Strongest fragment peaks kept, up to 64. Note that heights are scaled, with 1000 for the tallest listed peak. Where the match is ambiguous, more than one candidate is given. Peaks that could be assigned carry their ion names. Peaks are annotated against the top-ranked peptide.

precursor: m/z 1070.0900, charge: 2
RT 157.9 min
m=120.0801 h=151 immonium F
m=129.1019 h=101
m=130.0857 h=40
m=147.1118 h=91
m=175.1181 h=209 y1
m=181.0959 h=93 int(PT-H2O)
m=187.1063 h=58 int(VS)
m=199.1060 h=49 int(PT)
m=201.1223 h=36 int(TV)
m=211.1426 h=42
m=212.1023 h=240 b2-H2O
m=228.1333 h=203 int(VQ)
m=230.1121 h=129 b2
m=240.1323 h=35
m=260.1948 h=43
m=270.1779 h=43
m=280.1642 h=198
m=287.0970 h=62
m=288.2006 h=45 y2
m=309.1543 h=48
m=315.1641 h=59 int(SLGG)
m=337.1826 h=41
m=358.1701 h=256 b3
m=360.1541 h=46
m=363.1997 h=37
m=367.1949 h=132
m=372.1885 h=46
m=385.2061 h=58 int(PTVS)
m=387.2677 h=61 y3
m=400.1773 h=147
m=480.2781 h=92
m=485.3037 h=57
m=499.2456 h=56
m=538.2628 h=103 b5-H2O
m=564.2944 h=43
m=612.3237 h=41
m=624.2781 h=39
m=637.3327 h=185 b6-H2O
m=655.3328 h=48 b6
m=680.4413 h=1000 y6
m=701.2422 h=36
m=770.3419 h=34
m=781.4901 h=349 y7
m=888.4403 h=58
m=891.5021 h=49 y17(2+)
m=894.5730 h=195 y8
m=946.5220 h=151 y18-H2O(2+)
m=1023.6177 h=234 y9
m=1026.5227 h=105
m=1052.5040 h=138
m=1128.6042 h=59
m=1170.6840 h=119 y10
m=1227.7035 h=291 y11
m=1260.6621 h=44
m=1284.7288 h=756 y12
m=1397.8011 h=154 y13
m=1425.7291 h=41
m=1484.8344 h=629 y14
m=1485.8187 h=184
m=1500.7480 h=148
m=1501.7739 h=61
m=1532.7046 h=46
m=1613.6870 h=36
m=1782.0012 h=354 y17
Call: [Carbamyl]-SVQPTVSLGGFEITPPVVLR (99%)
Theoretical neutral mass: 2138.1736 Da | Cleavages seen: 14 of 19 | Source protein: Nucleophosmin (NPM1, P06748) | Location: 82-101 | Organism: Homo sapiens | Neutral mass: 2138.165 Da

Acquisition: Organism of origin: Homo sapiens. Sample details: run type: fraction series; strain: HEK293; material: cells; dose: 1 mg peptide; fraction: 01. The peptide ions were fragmented by HCD.